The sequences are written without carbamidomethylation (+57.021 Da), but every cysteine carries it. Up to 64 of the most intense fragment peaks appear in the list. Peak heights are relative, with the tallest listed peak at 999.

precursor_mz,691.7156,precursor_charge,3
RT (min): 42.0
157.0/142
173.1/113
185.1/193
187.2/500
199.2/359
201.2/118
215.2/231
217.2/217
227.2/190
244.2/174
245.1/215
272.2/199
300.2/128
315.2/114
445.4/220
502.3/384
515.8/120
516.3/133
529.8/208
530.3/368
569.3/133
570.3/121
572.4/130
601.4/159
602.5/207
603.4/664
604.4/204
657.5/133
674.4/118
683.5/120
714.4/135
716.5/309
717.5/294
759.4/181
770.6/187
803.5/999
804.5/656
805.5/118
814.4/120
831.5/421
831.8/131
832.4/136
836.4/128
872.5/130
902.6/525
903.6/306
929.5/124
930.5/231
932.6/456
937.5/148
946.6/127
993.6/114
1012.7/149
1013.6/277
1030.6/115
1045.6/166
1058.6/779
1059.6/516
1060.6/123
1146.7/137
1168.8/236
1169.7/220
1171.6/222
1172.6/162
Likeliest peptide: LIDKCELGEIVSITGLNAK
Conf.: firm, 99%
Modifications: only the fixed ones
Chemical formula: C90H157N23O30S
Theoretical neutral mass: 2072.1187 Da
Mass error: +3.0 ppm
Share of listed intensity explained: 49%
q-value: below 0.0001
From protein: Nucleic acid binding OB-fold tRNA/helicase-type (Nmar_0089, A9A128)
Residues: 427-445
Precursor neutral mass: 2072.125 Da
Residues the ladder does not order: D3-E6, L16-K19
Peaks accounted for: 199.2 [a2]; 201.2 [y2-NH3]; 227.2 [b2]; 315.2 [y3-NH3]; 445.4 [y4]; 502.3 [y5]; 529.8 [b9²⁺]; 601.4 [y12²⁺]; 603.4 [y6]; 604.4 [y6 isotope]; 716.5 [y7]; 759.4 [b6]; 803.5 [y8]; 804.5 [y8 isotope]; 872.5 [b7]; 902.6 [y9]; 903.6 [y9 isotope]; 929.5 [b8]; 1058.6 [b9]; 1059.6 [b9 isotope]; 1171.6 [b10]; 1172.6 [b10 isotope]

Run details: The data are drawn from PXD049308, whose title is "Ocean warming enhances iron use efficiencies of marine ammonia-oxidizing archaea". Sample source (organism): Nitrosopumilus maritimus SCM1. Sample details: strain: SCM1; material: whole cells; medium: trace metal clean medium with 1 mM ammonia. Digestion protease: trypsin. Spectrometer: Orbitrap Fusion. Fragment masses are of low resolution, good to about 0.5 m/z.